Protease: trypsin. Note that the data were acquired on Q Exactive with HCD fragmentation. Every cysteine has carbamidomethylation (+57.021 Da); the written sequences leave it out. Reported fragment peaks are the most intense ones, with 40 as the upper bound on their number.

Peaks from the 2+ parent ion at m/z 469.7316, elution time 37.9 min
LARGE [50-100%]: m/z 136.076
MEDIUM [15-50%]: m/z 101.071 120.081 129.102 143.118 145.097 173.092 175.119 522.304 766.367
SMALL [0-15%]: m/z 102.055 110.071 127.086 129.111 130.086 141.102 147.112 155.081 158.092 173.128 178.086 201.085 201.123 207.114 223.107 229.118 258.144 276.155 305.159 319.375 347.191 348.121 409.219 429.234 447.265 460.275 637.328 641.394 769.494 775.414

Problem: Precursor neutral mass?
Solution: M = (m/z − 1.00728) × 2 = 937.449 Da.

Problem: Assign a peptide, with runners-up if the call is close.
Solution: TAEDLSFR (99%)

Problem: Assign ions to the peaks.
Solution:
175.12: y1
409.22: y3
522.30: y4
637.33: y5
766.37: y6
173.09: b2
158.09: y1-NH3
305.16: y2-NH3
155.08: b2-H2O
145.10: a2
102.06: Imm-E
120.08: Imm-F

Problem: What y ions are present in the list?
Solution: y1, y3, y4, y5 and y6.

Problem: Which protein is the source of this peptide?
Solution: Tyrosine-protein kinase FRK (FRK, P42685), residues 57 to 64.

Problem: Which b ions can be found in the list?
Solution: b2.